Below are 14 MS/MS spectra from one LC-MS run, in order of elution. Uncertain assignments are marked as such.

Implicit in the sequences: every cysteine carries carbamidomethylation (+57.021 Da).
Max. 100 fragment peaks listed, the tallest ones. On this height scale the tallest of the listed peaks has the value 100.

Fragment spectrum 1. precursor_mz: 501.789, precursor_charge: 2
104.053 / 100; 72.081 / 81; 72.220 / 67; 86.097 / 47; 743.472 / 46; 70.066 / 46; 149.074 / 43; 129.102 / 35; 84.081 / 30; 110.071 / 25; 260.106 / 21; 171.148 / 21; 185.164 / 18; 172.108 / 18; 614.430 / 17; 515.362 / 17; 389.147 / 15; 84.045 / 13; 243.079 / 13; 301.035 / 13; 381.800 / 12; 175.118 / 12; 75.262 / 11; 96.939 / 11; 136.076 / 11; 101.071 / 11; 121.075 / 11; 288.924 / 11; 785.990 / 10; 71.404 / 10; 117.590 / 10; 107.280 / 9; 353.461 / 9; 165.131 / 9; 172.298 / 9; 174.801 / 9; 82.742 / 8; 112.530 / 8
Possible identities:
1. MQEVVLRK (90%)
PTMs: none
Formula: C43H79N13O12S
Calculated monoisotopic mass: 1001.5692 Da
Taxon: Nitrospira moscoviensis
Observed mass: 1001.563 Da
Explained peaks: 515.362 is y4, 614.430 is y5, 743.472 is y6, 260.106 is b2, 389.147 is b3, 129.102 is y1-H2O, 243.079 is b2-NH3, 72.081 is immonium V, 84.045 is immonium E-H2O, 84.081 is immonium K-NH3, 86.097 is immonium L/I, 101.071 is immonium Q, 104.053 is immonium M

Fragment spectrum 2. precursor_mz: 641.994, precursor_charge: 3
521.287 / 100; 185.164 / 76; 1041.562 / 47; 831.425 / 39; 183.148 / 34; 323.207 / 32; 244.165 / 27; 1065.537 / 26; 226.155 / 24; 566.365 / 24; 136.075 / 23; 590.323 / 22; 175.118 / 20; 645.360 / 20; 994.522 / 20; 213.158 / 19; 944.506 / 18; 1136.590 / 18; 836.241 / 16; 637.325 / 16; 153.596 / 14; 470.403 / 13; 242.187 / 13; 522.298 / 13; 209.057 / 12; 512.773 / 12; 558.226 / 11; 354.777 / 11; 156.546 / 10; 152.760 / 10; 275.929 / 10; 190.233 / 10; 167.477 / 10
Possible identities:
1. VLYSSTHAAGPNCPPKPK (90%)
PTMs: only the fixed ones
Formula: C85H134N24O25S
Calculated monoisotopic mass: 1922.9673 Da
Taxon: Nitrospira moscoviensis
Observed mass: 1922.960 Da
Explained peaks: 244.165 is y2, 566.365 is y5, 994.522 is y9, 1065.537 is y10, 1136.590 is y11, 637.325 is y12++, 213.158 is b2, 226.155 is y2-H2O, 185.164 is a2, 323.207 is PPK internal, 136.075 is immonium Y

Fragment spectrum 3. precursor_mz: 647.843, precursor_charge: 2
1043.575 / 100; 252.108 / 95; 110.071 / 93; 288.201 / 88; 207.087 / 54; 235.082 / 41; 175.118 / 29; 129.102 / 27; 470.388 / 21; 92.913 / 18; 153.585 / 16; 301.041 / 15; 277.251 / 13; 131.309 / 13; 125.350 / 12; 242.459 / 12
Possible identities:
1. HNPLASSTAQLR (90%)
PTMs: none
Formula: C54H91N19O18
Calculated monoisotopic mass: 1293.6789 Da
Taxon: Nitrospira moscoviensis
Observed mass: 1293.671 Da
Explained peaks: 175.118 is y1, 288.201 is y2, 1043.575 is y10, 252.108 is b2, 235.082 is b2-NH3, 110.071 is immonium H

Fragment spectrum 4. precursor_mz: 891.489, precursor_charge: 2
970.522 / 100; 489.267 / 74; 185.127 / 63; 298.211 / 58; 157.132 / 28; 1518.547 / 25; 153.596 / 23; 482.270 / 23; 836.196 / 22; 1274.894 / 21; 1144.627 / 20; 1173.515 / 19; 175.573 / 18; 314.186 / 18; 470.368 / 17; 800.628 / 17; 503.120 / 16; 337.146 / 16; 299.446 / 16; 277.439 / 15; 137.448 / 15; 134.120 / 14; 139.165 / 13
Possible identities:
1. ALLAGGESLPAANKPASSK (60%)
Observed mass: 1780.963 Da
Explained peaks: 489.267 is y5, 970.522 is y10, 185.127 is b2, 298.211 is b3, 157.132 is a2, 482.270 is PAANK internal

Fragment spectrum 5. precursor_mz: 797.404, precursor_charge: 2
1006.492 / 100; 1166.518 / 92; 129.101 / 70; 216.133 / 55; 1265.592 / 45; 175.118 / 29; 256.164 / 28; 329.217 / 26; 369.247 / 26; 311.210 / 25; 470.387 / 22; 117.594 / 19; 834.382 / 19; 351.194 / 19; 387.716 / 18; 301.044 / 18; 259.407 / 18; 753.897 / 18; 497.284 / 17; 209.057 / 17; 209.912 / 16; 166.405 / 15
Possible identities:
1. SKLVCPSNLAYGER (90%)
PTMs: only the fixed ones
Formula: C68H112N20O22S
Calculated monoisotopic mass: 1592.7981 Da
Taxon: Nitrospira moscoviensis
Observed mass: 1592.793 Da
Explained peaks: 175.118 is y1, 1006.492 is y9, 1166.518 is y10, 1265.592 is y11, 216.133 is b2, 329.217 is b3, 311.210 is b3-H2O

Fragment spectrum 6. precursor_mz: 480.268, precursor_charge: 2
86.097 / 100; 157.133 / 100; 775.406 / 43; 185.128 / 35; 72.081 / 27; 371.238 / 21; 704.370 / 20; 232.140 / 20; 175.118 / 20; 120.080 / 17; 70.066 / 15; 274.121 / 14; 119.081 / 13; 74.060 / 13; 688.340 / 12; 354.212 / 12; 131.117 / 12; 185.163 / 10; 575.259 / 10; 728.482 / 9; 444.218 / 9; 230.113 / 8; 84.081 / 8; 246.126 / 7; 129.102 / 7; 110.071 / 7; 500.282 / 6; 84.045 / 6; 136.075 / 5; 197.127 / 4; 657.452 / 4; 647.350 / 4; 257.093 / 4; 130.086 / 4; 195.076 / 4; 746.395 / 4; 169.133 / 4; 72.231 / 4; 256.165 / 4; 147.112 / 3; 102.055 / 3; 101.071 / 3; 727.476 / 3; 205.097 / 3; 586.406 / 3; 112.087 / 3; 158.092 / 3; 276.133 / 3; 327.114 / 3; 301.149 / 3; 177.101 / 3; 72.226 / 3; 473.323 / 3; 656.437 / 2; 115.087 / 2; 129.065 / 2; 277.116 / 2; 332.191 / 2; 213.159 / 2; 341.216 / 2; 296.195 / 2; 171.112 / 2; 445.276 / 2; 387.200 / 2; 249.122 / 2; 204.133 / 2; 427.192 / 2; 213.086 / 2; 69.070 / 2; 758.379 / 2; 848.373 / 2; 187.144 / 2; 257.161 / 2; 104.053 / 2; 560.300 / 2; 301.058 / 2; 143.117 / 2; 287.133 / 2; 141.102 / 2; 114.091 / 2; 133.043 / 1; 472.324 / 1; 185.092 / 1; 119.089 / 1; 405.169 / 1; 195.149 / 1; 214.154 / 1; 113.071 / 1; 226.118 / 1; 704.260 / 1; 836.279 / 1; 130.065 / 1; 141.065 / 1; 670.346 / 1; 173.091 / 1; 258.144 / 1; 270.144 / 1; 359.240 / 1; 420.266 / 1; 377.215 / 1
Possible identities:
1. AIAGFEPVR (99%)
PTMs: none
Formula: C44H70N12O12
Calculated monoisotopic mass: 958.5236 Da
Taxon: Nitrospira moscoviensis
Observed mass: 958.521 Da
Explained peaks: 175.118 is y1, 371.238 is y3, 500.282 is y4, 647.350 is y5, 704.370 is y6, 775.406 is y7, 185.128 is b2, 256.165 is b3, 158.092 is y1-NH3, 257.161 is y2-NH3, 354.212 is y3-NH3, 758.379 is y7-NH3, 157.133 is a2, 101.071 is AG-CO internal, 129.065 is AG internal, 169.133 is PV-CO internal, 177.101 is GF-CO internal, 197.127 is PV internal, 205.097 is GF internal, 249.122 is FE-CO internal, 276.133 is AGF internal, 277.116 is FE internal, 70.066 is immonium P, 72.081 is immonium V, 84.045 is immonium E-H2O, 86.097 is immonium L/I, 102.055 is immonium E, 112.087 is immonium R-NH3, 120.080 is immonium F
Further peaks fit a co-eluting peptide: LCIMPDGR, charge 2, m/z 481.23; its peaks: 232.140 is y2, 274.121 is b2, 444.218 is y4, 575.259 is y5, 688.340 is y6, 848.373 is y7

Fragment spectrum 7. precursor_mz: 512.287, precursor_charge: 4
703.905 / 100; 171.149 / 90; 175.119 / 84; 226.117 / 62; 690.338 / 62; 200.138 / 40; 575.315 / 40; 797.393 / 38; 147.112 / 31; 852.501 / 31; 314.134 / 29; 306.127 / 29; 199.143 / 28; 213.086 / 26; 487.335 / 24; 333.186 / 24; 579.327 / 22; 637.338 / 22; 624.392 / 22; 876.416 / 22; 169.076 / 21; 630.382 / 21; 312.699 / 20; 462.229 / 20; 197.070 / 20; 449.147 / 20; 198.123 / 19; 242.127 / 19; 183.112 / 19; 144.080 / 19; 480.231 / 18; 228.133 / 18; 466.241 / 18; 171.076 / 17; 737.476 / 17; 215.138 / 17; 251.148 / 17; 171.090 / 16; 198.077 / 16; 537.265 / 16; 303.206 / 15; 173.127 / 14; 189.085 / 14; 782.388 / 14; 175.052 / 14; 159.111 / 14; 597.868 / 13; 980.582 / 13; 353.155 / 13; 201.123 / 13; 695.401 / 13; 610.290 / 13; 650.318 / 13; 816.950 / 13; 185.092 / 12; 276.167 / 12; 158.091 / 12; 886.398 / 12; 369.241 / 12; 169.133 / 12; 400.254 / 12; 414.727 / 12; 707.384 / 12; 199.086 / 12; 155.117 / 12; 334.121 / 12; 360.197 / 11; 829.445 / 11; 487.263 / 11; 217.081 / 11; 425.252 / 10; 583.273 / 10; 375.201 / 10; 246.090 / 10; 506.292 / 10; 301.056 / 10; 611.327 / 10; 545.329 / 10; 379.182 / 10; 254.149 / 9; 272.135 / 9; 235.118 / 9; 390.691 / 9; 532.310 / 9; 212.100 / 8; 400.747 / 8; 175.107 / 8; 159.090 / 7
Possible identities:
1. VVTDPQPDTLKDIHALKR (99%)
PTMs: none
Formula: C90H152N26O28
Calculated monoisotopic mass: 2045.1269 Da
Taxon: Nitrospira moscoviensis
Observed mass: 2045.119 Da
Explained peaks: 175.119 is y1, 487.335 is y4, 624.392 is y5, 312.699 is y5++, 737.476 is y6, 369.241 is y6++, 852.501 is y7, 597.868 is y10++, 703.905 is y12++, 199.143 is b2, 158.091 is y1-NH3, 200.138 is y3-NH3++, 171.149 is a2, 314.134 is TDP internal
Further peaks fit a co-eluting peptide: M(+15.99)WDIETGR, charge 2, m/z 512.23; its peaks: 333.186 is y3, 334.121 is b2, 449.147 is b3, 462.229 is y4, 575.315 is y5, 690.338 is y6, 876.416 is y7

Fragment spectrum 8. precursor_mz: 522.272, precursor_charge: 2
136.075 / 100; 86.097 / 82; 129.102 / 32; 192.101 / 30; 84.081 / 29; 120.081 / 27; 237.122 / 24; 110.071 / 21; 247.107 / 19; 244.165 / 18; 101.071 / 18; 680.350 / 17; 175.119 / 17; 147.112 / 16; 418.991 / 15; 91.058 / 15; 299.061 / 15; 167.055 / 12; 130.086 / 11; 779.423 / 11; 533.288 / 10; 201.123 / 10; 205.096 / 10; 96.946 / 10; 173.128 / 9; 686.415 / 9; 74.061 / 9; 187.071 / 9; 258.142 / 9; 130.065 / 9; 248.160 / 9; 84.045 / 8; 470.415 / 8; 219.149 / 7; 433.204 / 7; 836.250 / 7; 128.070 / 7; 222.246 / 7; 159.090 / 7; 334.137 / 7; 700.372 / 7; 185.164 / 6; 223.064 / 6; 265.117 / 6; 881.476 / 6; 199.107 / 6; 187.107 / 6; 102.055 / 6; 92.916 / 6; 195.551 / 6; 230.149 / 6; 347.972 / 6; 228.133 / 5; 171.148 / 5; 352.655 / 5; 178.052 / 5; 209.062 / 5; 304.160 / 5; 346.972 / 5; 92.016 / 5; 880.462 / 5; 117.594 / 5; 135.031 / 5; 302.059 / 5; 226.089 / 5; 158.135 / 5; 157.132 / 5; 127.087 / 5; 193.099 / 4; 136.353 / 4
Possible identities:
1. YTVFGEVTK (99%)
PTMs: none
Formula: C49H74N10O15
Calculated monoisotopic mass: 1042.5335 Da
Taxon: Nitrospira moscoviensis
Observed mass: 1042.529 Da
Explained peaks: 147.112 is y1, 248.160 is y2, 533.288 is y5, 680.350 is y6, 779.423 is y7, 880.462 is y8, 265.117 is b2, 129.102 is y1-H2O, 130.086 is y1-NH3, 230.149 is y2-H2O, 258.142 is y5-H2O++, 247.107 is b2-H2O, 237.122 is a2, 334.137 is FGE internal, 433.204 is VFGE internal, 74.061 is immonium T, 84.045 is immonium E-H2O, 84.081 is immonium K-NH3, 102.055 is immonium E, 120.081 is immonium F, 136.075 is immonium Y

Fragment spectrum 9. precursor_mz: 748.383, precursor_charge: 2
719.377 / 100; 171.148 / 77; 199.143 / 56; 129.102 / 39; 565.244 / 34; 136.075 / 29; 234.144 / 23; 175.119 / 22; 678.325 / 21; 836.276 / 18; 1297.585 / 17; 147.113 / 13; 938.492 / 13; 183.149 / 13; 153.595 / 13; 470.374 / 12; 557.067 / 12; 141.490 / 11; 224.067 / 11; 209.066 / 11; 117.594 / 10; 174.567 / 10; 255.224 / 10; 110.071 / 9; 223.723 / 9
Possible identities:
1. VVTSGNFLIDSESK (90%)
PTMs: none
Formula: C65H106N16O24
Calculated monoisotopic mass: 1494.7566 Da
Observed mass: 1494.751 Da
Explained peaks: 147.113 is y1, 234.144 is y2, 565.244 is y5, 678.325 is y6, 938.492 is y8, 199.143 is b2, 129.102 is y1-H2O, 171.148 is a2

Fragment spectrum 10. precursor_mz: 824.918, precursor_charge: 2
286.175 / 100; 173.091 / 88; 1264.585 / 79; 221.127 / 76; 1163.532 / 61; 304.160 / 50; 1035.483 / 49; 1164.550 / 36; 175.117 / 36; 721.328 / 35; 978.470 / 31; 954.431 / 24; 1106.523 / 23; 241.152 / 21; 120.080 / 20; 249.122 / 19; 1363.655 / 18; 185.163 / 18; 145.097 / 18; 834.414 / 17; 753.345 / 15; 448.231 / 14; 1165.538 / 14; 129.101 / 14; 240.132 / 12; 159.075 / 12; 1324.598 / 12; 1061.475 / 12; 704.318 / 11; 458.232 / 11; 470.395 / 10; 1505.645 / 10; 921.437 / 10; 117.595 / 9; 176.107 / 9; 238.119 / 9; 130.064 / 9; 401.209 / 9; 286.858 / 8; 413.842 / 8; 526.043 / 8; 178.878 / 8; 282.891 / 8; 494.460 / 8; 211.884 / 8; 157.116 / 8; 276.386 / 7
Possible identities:
1. TALVTGAGGSIGSELCR (99%)
PTMs: only the fixed ones
Formula: C67H117N21O25S
Calculated monoisotopic mass: 1647.8250 Da
Taxon: Nitrospira moscoviensis
Observed mass: 1647.821 Da
Explained peaks: 175.117 is y1, 448.231 is y3, 721.328 is y6, 834.414 is y7, 921.437 is y8, 978.470 is y9, 1035.483 is y10, 1106.523 is y11, 1163.532 is y12, 1264.585 is y13, 1363.655 is y14, 173.091 is b2, 286.175 is b3, 145.097 is a2, 159.075 is TG internal

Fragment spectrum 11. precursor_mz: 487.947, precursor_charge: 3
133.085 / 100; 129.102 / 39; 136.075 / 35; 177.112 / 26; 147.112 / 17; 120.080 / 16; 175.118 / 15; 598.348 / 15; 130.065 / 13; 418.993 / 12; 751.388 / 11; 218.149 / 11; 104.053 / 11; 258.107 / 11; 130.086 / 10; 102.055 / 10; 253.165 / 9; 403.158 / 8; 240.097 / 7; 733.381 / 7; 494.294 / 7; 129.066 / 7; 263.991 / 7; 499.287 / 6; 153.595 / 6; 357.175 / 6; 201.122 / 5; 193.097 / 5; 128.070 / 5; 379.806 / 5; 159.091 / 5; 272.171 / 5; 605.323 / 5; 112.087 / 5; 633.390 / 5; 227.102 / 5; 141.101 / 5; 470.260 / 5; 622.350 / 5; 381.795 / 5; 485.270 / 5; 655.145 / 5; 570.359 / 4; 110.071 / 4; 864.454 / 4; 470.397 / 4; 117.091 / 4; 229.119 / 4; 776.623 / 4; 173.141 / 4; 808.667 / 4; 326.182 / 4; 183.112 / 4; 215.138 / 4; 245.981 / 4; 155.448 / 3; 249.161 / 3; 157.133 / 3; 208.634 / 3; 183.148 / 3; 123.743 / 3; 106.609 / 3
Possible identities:
1. LKAGEVIEQYLAK (99%)
PTMs: none
Formula: C67H112N16O20
Calculated monoisotopic mass: 1460.8239 Da
Taxon: Nitrospira moscoviensis
Observed mass: 1460.819 Da
Explained peaks: 147.112 is y1, 218.149 is y2, 494.294 is y4, 622.350 is y5, 751.388 is y6, 499.287 is b5, 598.348 is b6, 129.102 is y1-H2O, 130.086 is y1-NH3, 201.122 is y2-NH3, 605.323 is y5-NH3, 733.381 is y6-H2O, 177.112 is b4-NH3++, 570.359 is a6, 240.097 is AGE-H2O internal, 258.107 is AGE internal, 357.175 is AGEV internal, 470.260 is VIEQ internal, 102.055 is immonium E, 136.075 is immonium Y

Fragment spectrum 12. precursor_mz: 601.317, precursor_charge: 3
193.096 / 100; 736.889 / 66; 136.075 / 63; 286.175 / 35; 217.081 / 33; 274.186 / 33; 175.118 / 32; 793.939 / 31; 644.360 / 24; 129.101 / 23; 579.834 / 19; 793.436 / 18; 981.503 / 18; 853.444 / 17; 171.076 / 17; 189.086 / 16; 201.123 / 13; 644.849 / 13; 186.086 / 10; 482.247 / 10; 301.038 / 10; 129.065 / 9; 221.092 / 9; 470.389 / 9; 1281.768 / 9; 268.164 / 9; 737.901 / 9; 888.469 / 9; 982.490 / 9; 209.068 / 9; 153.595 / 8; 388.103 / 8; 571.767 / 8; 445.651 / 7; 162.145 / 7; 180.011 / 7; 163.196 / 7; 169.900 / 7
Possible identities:
1. TDLGQEIQGVSTELRR (90%)
PTMs: none
Formula: C74H128N24O28
Calculated monoisotopic mass: 1800.9330 Da
Taxon: Nitrospira moscoviensis
Observed mass: 1800.929 Da
Explained peaks: 175.118 is y1, 579.834 is y10++, 644.360 is y11++, 736.889 is y13++, 793.436 is y14++, 217.081 is b2, 189.086 is a2, 793.939 is y14++ M+1

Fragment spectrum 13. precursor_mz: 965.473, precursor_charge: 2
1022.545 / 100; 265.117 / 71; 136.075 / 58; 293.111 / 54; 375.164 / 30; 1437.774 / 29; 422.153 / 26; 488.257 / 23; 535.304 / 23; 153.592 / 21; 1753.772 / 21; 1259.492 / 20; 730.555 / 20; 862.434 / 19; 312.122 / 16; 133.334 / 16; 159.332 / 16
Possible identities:
1. YEEASTNLPYNLSTLSK (90%)
PTMs: none
Formula: C85H132N20O31
Calculated monoisotopic mass: 1928.9367 Da
Taxon: Nitrospira moscoviensis
Observed mass: 1928.931 Da
Explained peaks: 535.304 is y5, 1022.545 is y9, 293.111 is b2, 422.153 is b3, 265.117 is a2, 375.164 is PYN internal, 136.075 is immonium Y

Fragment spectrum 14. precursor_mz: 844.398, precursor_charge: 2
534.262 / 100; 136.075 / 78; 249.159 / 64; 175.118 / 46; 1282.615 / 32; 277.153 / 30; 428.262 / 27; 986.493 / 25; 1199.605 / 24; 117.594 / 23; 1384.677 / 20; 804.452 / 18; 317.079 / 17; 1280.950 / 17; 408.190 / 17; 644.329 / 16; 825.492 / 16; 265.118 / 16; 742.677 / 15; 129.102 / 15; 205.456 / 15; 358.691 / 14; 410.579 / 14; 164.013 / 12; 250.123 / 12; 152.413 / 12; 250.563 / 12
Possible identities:
1. LYESGGDYGLVPFDR (90%)
PTMs: none
Formula: C77H110N18O25
Calculated monoisotopic mass: 1686.7890 Da
Taxon: Nitrospira moscoviensis
Observed mass: 1686.781 Da
Explained peaks: 175.118 is y1, 534.262 is y4, 1282.615 is y12, 277.153 is b2, 249.159 is a2, 136.075 is immonium Y

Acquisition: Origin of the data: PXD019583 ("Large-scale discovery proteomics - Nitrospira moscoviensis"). Taxon: Nitrospira moscoviensis. The sample: run type: fraction series; strain: M-1; genome: NZ_CP011801.1; material: cells; medium: NOB mineral salts medium with nitrite; setting: membrane bioreactor, steady state; extract: soluble protein fraction, high pH reversed-phase fractionated; fraction: high pH fraction 4. The proteins had been digested by trypsin. Recorded on Q Exactive.